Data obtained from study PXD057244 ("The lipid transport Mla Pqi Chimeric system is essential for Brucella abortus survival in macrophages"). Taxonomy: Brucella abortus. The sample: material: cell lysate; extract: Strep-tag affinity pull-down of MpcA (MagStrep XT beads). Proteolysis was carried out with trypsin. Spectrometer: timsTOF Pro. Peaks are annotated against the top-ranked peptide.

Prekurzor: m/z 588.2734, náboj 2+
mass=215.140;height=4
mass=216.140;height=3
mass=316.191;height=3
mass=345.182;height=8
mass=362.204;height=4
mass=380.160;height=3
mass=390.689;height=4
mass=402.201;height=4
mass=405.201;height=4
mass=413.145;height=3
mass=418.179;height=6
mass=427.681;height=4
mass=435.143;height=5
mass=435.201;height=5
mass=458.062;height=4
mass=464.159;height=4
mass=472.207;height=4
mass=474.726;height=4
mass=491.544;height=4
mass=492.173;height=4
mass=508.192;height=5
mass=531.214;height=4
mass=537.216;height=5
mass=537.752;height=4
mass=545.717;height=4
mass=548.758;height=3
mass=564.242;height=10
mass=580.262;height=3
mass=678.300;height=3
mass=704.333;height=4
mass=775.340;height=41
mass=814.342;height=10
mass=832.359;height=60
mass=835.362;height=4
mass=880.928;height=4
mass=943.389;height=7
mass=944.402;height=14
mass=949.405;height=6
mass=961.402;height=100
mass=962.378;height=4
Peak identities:
* 215.140 = b2
* 316.191 = a3
* 418.179 = y3-NH3
* 435.201 = y3
* 472.207 = y8-H2O++
* 537.752 = y9++
* 564.242 = y4
* 775.340 = y6
* 814.342 = y7-H2O
* 832.359 = y7
* 943.389 = y8-H2O
* 961.402 = y8
Top candidate: TIEGPNEEMR
Posterior probability: 0.99
Modifications: none
Chemical formula: C47H78N14O19S
Precursor mass error: +2.9 ppm
Share of listed intensity explained: 67%
Cleavages seen: 6 of 9
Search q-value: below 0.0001
Protein's organism: Brucella abortus
Neutral mass: 1174.532 Da
Order taken from the database: P5-N6, E8-R10